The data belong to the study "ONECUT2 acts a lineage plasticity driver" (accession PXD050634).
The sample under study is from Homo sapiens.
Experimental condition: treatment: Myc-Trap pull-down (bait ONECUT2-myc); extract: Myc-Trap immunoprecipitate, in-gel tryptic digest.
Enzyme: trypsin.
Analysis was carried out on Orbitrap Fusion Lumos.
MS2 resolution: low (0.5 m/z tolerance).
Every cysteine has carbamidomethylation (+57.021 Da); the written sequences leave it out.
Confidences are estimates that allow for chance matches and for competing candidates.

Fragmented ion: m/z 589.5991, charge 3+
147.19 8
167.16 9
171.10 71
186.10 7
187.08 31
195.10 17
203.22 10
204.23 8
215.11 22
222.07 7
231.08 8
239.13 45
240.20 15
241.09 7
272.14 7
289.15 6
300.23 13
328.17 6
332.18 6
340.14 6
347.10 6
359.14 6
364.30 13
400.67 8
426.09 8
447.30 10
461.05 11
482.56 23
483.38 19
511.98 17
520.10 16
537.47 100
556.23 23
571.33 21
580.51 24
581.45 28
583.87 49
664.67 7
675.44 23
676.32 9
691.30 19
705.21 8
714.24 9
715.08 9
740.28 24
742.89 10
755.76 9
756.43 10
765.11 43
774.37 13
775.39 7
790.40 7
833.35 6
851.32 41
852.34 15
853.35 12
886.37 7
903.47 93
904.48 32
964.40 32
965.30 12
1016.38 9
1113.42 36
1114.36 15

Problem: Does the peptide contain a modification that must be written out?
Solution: No, nothing to report.

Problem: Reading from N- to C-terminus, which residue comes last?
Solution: K = lysine.

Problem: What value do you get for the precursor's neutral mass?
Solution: Mass (neutral) 1765.775 Da, computed as (m/z − 1.00728) × 3.

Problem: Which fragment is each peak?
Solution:
147.19 → y1
364.30 → y3
740.28 → y6
1016.38 → y8
1113.42 → y9
714.24 → y12^2
765.11 → y13^2
833.35 → y14^2
556.23 → y14^3
239.13 → b2
340.14 → b3
186.10 → y2-18
187.08 → y2-17
347.10 → y3-17
583.87 → precursor-18^3
1114.36 → y9 M+1

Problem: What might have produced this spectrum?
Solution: THTGEKPYICSECGK
Confidence: 99%

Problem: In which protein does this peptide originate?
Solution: Zinc finger protein 614 (ZNF614, Q8N883), residues 336 to 350 (shared; other genes: 5).

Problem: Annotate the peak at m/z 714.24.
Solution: The peak at m/z 714.24 is the ion y12^2, which here means the last 12 residues (GEKPYICSECGK), charge 2+.

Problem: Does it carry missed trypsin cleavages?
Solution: No missed sites.

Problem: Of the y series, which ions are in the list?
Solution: y1, y3, y6, y8, y9, y12, y13 and y14.